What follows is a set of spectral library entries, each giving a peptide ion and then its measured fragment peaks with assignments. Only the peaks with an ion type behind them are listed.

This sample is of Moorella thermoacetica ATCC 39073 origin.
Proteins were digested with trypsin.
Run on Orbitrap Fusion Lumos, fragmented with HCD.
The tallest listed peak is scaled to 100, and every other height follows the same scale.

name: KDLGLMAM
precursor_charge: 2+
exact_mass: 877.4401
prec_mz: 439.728
150.059;100 "y1" | 221.095;38 "y2" | 244.130;17 "b2" | 352.132;18 "y3" | 527.320;60 "b5"
658.359;45 "b6" | 729.396;15 "b7"
Chance of being right: 95%

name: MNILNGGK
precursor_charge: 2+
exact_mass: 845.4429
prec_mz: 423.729
129.103;24 "y1-H2O" | 130.087;15 "y1-NH3" | 147.113;30 "y1" | 204.135;13 "y2" | 229.065;17 "b2-NH3"
246.091;51 "b2" | 261.156;41 "y3" | 358.173;20 "y4-NH3" | 375.199;70 "y4" | 488.284;100 "y5"
601.368;57 "y6" | 698.385;26 "y7-NH3" | 715.411;66 "y7"
Chance of being right: 99%

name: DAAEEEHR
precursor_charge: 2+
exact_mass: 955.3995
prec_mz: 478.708
110.072;10 "immonium H" | 159.077;100 "a2" | 173.093;14 "AE-CO internal" | 175.119;46 "y1" | 187.071;72 "b2"
201.088;13 "AE internal" | 258.109;18 "b3" | 312.179;38 "y2" | 341.151;20 "y5-H2O²⁺" | 350.156;8 "y5²⁺"
385.674;25 "y6²⁺" | 441.220;21 "y3" | 570.264;66 "y4" | 681.295;14 "y5-H2O" | 699.305;73 "y5"
770.343;86 "y6"
Chance of being right: 99%